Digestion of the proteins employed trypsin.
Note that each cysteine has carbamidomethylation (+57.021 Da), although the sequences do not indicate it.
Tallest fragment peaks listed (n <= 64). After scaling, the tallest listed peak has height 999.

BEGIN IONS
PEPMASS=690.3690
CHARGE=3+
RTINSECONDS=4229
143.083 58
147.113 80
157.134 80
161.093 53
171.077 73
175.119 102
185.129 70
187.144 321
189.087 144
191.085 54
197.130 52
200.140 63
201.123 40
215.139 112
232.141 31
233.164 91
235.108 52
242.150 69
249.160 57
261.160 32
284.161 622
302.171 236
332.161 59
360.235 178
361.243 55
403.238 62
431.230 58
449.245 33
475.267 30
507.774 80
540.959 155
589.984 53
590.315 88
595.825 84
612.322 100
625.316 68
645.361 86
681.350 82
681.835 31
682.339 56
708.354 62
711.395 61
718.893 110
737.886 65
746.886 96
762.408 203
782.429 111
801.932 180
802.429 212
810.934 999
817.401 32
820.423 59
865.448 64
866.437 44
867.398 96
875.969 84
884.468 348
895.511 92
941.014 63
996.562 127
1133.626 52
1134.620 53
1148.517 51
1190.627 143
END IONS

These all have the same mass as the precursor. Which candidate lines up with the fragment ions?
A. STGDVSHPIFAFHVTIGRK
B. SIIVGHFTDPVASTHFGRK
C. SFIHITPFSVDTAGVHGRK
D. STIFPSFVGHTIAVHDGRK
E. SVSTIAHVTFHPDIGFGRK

D
Matching the b and y ions to the spectrum gives 4 for A, 3 for B, 3 for C, 20 for D and 2 for E.

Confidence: 99%
Peak assignments:
y15²⁺: 810.934
b3-H2O: 284.161
y16²⁺: 884.468
int(TI-CO): 187.144
b3: 302.171
y15-NH3²⁺: 802.429
y14²⁺: 762.408
y15-H2O²⁺: 801.932
y3: 360.235
b2: 189.087
y11: 1190.627
y9: 996.562
int(TI): 215.139
y7: 782.429
y13²⁺: 718.893
y5: 612.322
y8: 895.511
int(IF-CO): 233.164
y16³⁺ M+1: 590.315
y12²⁺: 645.361
y11²⁺: 595.825
y16-NH3²⁺: 875.969
int(IA-CO): 157.134
y1: 147.113
b2-H2O: 171.077
int(IA): 185.129
int(PSFVGH): 625.316
y17²⁺: 941.014
y6: 711.395
int(FPS): 332.161
b4-H2O: 431.230
y10 M+1: 1134.620
a2: 161.093
y16³⁺: 589.984
int(TI-H2O): 197.130
y10: 1133.626
int(SF): 235.108
b4: 449.245
int(IF): 261.160
y4: 475.267